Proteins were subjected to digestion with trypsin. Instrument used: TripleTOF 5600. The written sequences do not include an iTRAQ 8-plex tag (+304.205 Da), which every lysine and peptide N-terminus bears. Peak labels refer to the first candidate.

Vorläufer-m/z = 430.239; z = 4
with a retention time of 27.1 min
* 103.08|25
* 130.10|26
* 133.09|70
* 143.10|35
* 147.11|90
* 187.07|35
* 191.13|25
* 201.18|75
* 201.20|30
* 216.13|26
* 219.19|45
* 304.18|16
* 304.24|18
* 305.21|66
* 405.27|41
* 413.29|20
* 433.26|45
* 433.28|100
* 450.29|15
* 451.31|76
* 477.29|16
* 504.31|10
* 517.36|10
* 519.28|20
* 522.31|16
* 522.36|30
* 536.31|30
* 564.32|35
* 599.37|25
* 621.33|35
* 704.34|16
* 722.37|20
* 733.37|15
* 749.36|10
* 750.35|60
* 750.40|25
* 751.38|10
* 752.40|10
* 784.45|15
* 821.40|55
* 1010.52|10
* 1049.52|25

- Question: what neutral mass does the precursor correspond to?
  1716.927 Da = 4 × (m/z − 1.00728).

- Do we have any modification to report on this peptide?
  Modifications to report: none.

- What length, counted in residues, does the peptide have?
  10 amino acid residues.

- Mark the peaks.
  y1 +K = 451.31 | y2 +A = 522.36 | y4 +DF = 784.45 | b1 +Q = 433.28 | b2 +M = 564.32 | b3 +G = 621.33 | b4 +E = 750.35 | b5 +A = 821.40 | b7 +ID = 1049.52 | b4-NH3 = 733.37 | a1 = 405.27 | a2 = 536.31 | a4 = 722.37 | tag ion = 305.21

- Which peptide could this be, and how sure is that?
  QMGEAIDFAK
Estimated probability: 99%
Competing matches: none

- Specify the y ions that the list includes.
  y1, y2 and y4.